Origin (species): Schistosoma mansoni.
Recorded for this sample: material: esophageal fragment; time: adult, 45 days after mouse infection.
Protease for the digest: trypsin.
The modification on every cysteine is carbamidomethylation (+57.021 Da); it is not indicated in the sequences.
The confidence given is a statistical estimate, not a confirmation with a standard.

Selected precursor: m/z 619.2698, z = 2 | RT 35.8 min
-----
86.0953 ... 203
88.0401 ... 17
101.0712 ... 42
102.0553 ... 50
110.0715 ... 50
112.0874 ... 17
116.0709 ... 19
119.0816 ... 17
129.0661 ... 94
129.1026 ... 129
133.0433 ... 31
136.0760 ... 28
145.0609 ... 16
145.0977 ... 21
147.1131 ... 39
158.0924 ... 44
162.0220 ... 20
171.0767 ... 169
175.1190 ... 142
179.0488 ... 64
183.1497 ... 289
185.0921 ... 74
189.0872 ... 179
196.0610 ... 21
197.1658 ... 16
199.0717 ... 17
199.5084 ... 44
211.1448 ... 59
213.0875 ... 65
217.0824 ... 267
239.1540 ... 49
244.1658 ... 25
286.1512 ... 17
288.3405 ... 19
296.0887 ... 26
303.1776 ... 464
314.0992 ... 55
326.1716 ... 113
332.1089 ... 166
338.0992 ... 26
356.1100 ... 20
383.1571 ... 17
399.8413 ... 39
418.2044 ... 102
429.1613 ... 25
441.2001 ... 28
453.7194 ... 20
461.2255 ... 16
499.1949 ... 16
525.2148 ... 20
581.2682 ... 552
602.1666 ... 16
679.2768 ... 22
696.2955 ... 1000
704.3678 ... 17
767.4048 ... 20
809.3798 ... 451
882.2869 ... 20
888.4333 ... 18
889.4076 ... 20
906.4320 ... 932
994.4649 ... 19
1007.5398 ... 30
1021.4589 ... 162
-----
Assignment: TDDPIDYDGAR, very strong
Modifications: none; Molecular formula: C51H76N14O22; Theoretical neutral mass: 1236.5259 Da; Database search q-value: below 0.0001; Taxon: Schistosoma mansoni; Order not fixed by the main ion series: T1-D2, G9-A10
Annotation:
86.0953,imm(L/I)
88.0401,imm(D)
101.0712,internal GA-CO
112.0874,imm(R-NH3)
129.0661,internal GA
136.0760,imm(Y)
158.0924,y1-NH3
175.1190,y1
183.1497,internal PI-CO
185.0921,internal DP-CO
189.0872,a2
199.0717,b2-H2O
211.1448,internal PI
213.0875,internal DP
217.0824,b2
286.1512,y3-NH3
303.1776,y3
314.0992,b3-H2O
326.1716,internal DPI
332.1089,b3
418.2044,y4
429.1613,b4
441.2001,internal DDPI
453.7194,y8²⁺
581.2682,y5
696.2955,y6
809.3798,y7
889.4076,y8-NH3
906.4320,y8
1021.4589,y9